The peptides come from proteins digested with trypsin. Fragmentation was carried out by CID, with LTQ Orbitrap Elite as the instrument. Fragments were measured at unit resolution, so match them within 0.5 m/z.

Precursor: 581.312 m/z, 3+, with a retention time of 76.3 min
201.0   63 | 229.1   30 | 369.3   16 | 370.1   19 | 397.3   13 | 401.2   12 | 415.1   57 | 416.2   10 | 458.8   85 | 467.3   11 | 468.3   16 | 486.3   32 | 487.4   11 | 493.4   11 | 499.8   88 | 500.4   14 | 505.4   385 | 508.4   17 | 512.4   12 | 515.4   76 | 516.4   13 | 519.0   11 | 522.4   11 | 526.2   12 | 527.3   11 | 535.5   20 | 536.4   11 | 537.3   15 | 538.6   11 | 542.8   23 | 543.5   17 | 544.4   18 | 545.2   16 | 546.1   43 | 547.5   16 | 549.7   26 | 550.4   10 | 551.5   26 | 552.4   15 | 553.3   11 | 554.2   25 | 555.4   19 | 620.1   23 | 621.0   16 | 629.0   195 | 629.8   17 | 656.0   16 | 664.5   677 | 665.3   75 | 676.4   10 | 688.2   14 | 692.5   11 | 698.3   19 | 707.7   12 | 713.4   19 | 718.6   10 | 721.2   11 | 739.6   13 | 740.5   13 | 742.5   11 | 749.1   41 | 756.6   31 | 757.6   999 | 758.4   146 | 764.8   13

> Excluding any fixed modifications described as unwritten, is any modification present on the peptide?
No, none.

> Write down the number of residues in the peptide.
Its length is 14 residues.

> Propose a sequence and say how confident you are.
DLWAQVLDLQKQER
Confidence in the match: 99%
Other contenders: n/a

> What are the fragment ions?
* 201.0 = a2
* 229.1 = b2
* 458.8 = y7^2
* 486.3 = b4
* 487.4 = b4 M+1
* 499.8 = y12-17^3 or y12-18^3
* 505.4 = y12^3
* 515.4 = y8^2
* 629.0 = y10^2
* 664.5 = y11^2
* 757.6 = y12^2

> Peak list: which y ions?
y7, y8, y10, y11 and y12.

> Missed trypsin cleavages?
Yes; the enzyme missed 1, after K11.

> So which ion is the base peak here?
The peak at m/z 757.6 belongs to y12^2, i.e. the last 12 residues (WAQVLDLQKQER), charge 2+.